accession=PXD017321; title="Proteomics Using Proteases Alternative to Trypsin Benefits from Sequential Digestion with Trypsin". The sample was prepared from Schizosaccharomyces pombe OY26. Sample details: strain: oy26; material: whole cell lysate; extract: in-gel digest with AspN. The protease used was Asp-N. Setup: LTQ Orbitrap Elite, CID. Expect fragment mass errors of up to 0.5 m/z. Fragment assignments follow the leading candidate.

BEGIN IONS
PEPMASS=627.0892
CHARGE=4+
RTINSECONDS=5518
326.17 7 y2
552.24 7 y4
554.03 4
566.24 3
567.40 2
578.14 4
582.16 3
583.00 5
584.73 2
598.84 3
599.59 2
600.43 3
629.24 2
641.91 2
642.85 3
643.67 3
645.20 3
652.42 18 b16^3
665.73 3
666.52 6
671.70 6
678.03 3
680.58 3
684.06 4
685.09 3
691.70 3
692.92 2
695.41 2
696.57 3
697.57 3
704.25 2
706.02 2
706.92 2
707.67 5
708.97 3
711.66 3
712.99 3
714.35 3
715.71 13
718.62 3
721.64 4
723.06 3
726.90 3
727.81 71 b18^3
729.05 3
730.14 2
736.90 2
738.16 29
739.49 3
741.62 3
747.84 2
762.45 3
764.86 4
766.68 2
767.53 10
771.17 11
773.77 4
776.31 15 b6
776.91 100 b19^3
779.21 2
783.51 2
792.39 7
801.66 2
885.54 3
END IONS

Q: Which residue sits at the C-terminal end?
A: Cysteine, i.e. C.

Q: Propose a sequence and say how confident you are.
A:
1) DKYLQKQHLQVFKIALPEFC[Carbamidomethyl] (very strong, 99%)

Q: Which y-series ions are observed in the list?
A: y2 and y4.

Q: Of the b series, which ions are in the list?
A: b6, b16, b18 and b19.

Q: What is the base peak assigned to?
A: m/z 776.91 is due to b19^3, that is, the first 19 residues (DKYLQKQHLQVFKIALPEF), charge 3+.

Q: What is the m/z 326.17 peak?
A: m/z 326.17 is identified as y2, representing the last 2 residues (FC), charge 1+.